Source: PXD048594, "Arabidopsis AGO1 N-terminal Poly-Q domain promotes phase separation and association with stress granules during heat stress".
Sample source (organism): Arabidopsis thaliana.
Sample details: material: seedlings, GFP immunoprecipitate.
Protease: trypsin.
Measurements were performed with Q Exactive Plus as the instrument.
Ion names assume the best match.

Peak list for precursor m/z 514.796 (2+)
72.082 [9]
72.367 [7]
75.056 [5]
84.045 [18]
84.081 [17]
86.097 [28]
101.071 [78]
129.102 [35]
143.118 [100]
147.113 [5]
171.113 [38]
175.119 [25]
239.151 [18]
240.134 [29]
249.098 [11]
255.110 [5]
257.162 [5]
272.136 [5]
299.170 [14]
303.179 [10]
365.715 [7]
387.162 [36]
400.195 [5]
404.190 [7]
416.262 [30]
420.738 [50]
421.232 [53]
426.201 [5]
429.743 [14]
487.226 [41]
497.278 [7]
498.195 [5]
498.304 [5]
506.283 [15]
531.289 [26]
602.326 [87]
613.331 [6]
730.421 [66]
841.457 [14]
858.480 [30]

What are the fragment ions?
mz,ion
175.12,y1
303.18,y2
416.26,y3
531.29,y4
602.33,y5
730.42,y6
365.72,y6++
858.48,y7
429.74,y7++
171.11,b2
299.17,b3
498.30,b5
613.33,b6
841.46,y7-NH3
420.74,y7-H2O++
421.23,y7-NH3++
143.12,a2
506.28,prec-NH3++
257.16,int(QK)
84.05,imm. Q-NH3
84.08,imm. K-NH3
86.10,imm. L/I
101.07,imm. Q

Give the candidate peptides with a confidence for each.
GIQKADIQR
How sure: 0.99

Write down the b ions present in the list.
b2, b3, b5 and b6.